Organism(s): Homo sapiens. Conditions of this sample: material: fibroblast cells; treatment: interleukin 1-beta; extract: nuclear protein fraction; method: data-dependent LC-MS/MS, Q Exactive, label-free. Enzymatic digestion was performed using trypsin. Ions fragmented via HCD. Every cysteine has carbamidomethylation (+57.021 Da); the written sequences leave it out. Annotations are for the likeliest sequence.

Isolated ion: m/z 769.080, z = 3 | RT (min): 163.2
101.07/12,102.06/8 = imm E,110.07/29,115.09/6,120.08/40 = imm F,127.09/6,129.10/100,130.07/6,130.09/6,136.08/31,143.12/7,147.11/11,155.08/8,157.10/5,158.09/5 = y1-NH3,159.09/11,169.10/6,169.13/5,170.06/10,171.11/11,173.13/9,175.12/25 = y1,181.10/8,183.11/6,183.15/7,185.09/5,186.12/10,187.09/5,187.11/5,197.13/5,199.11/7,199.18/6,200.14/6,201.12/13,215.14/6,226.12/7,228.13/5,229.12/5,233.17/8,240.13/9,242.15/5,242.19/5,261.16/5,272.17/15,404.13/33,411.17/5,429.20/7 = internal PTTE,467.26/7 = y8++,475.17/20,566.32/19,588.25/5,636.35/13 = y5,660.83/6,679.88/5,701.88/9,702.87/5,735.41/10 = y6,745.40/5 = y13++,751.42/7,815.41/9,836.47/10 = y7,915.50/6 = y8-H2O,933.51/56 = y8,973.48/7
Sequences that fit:
- CLMALKVPTTEKPTVTVNFR: strong, 90%
Modified residues: only the fixed ones | Explained intensity: 26% | From protein: Eukaryotic translation initiation factor 4 gamma 1 (EIF4G1, Q04637) | Protein positions: 821-840 | Protein's organism: Homo sapiens | Observed mass: 2304.218 Da | Residues the ladder does not order: C1-V7, P8-K12, T16-F19